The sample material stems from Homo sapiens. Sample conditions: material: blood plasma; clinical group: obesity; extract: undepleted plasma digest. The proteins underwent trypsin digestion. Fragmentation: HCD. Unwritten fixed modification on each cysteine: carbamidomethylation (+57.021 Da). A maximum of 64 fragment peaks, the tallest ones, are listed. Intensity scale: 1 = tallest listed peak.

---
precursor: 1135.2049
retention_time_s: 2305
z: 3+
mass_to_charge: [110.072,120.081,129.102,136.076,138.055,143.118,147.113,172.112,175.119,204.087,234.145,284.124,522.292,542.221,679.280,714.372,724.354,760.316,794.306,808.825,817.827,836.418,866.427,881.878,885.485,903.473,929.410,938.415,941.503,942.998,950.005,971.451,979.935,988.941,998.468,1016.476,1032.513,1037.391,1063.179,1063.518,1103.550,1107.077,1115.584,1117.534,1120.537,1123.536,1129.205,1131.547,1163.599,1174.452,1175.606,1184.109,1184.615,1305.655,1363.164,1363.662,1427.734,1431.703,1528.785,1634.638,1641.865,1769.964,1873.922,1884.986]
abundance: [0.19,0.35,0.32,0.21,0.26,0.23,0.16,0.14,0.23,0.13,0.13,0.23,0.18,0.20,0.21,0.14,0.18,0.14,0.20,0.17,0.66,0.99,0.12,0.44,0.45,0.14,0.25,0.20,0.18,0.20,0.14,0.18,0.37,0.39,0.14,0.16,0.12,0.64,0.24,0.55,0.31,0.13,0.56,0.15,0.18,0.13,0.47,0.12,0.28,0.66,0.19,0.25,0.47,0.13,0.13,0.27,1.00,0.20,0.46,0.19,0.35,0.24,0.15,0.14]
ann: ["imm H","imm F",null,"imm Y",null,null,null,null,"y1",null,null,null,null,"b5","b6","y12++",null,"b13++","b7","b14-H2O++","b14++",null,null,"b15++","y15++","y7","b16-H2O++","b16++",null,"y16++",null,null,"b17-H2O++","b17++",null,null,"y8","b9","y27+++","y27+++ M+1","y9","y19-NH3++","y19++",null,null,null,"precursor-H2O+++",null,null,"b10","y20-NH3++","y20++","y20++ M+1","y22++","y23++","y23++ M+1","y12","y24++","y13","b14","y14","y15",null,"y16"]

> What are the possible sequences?
TDTSHHDQDHPTFN(+0.98)KITPNLAEFAFSLYR, almost certain